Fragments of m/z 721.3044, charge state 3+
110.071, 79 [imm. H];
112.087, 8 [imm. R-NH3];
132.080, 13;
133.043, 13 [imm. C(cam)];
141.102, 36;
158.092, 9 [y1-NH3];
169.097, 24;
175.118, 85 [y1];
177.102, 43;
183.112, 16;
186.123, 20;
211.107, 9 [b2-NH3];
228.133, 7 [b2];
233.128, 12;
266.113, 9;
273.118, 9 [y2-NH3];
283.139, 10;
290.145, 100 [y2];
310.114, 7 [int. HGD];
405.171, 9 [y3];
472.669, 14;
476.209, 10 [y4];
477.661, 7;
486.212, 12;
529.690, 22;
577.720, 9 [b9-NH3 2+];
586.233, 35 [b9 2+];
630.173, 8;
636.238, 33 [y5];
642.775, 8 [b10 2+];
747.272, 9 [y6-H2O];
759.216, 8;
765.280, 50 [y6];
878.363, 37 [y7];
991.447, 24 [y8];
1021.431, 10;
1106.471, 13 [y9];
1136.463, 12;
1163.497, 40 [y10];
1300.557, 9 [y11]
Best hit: INKE[Carbamidomethyl]C[Carbamidomethyl]C[Carbamidomethyl]HGDLLEC[Carbamidomethyl]ADDR - 0.25 / INK[Carbamidomethyl]EC[Carbamidomethyl]C[Carbamidomethyl]HGDLLEC[Carbamidomethyl]ADDR - 0.25 / INKEC[Carbamidomethyl]C[Carbamidomethyl]H[Carbamidomethyl]GDLLEC[Carbamidomethyl]ADDR - 0.15 / [Carbamidomethyl]-INKEC[Carbamidomethyl]C[Carbamidomethyl]HGDLLEC[Carbamidomethyl]ADDR - 0.10

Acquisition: Taxon: Rattus norvegicus. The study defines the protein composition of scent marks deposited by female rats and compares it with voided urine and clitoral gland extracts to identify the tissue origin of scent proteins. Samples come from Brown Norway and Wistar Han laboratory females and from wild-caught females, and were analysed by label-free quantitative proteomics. Peptides were generated by digestion with trypsin.